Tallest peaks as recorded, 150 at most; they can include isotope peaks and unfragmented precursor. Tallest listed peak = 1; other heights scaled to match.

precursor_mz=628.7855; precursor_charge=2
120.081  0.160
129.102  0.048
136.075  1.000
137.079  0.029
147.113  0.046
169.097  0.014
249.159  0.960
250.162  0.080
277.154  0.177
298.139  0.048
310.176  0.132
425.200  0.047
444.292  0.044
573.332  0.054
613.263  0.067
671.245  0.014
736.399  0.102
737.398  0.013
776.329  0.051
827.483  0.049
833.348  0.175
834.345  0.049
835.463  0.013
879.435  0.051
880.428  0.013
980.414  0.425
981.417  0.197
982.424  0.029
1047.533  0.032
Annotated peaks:
147.113	y_1 +K
310.176	y_2 +Y
425.200	y_3 +D
613.263	y_5 +GM
776.329	y_6 +Y
833.348	y_7 +G
980.414	y_8 +F
277.154	b_2 +YI
129.102	y_1-H2O
249.159	a_2
120.081	F immonium
136.075	Y immonium
137.079	Y immonium isotope
250.162	a_2 isotope
834.345	y_7 isotope
981.417	y_8 isotope
982.424	y_8 2nd isotope
Assignment: YIFGYGMDYK
How sure: very strong, 99%
Chemical formula: C61H81N11O16S
Monoisotopic mass: 1255.5583 Da
Share of listed intensity explained: 89%
Backbone bonds with an ion: 7 of 9
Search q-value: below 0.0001
Protein match: Hypoxanthine-guanine phosphoribosyltransferase (PP_0747, Q88PV1)
Species: Pseudomonas putida
Measured neutral mass: 1255.556 Da

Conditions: Derived from Pseudomonas putida KT2440. Sample conditions: strain: PaW85 (KT2440 isogenic); material: whole cells; genotype: rluA deletion; medium: M9 glucose + casamino acids; time: mid-log phase. The peptides result from digestion with trypsin. Instrument used: LTQ Orbitrap XL.